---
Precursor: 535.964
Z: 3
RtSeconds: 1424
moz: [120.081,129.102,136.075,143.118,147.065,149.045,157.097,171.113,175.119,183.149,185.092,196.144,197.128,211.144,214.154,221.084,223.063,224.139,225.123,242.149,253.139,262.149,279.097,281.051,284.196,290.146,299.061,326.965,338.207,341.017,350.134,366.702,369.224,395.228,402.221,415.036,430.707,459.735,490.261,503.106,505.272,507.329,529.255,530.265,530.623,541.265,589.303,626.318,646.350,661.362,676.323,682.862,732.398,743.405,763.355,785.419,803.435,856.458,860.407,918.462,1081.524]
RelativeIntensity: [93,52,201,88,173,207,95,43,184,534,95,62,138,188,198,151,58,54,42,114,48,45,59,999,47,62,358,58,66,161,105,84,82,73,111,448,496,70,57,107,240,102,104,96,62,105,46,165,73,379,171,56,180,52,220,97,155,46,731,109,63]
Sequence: IASLFRDAAPEFLR
How sure: 90%
Modifications: none
Formula: C74H116N20O20
Interpreted peaks: 120.081 F immonium; 175.119 y1; 366.702 y6++; 402.221 b7++; 459.735 y8++; 661.362 y5; 732.398 y6; 785.419 b7-H2O; 803.435 b7; 856.458 b8-H2O; 918.462 y8

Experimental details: The sample: material: biological traces on historical clothing; extract: SDS-PAGE single band, trypsin digest. Protease: trypsin. For these measurements the instrument was Orbitrap Astral.